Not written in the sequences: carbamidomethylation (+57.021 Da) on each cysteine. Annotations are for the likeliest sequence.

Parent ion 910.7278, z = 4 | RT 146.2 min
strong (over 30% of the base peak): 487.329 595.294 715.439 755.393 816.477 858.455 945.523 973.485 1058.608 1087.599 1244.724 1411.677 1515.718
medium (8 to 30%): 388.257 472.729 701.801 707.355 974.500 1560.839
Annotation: 388.257 (y3) | 487.329 (y4) | 715.439 (y6) | 816.477 (y7) | 945.523 (y8) | 1058.608 (y9) | 1244.724 (y11) | 1560.839 (y15) | 755.393 (b7) | 1411.677 (b13)
Peptide candidates:
#1 LVEGEINPGQTCLIIEDVVTSGASVLETVEVLQK | 90%
Modified residues: only the fixed ones | Chemical formula: C158H267N39O56S | Calculated monoisotopic mass: 3638.8965 Da | Bonds covered: 10 of 33 | Stretches of unproven order: L1-N7, P8-L13, I14-V19, T20-A23, S24-V25, V29-E30, L32-K34

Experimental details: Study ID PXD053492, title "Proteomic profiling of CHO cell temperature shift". organism=Cricetulus griseus. Experimental condition: strain: CHO-K1 (monoclonal antibody producing); material: cells; medium: SFM-II; treatment: temperature shift to 31 °C. Proteolysis: trypsin. Instrument = Orbitrap Eclipse; fragmentation = HCD.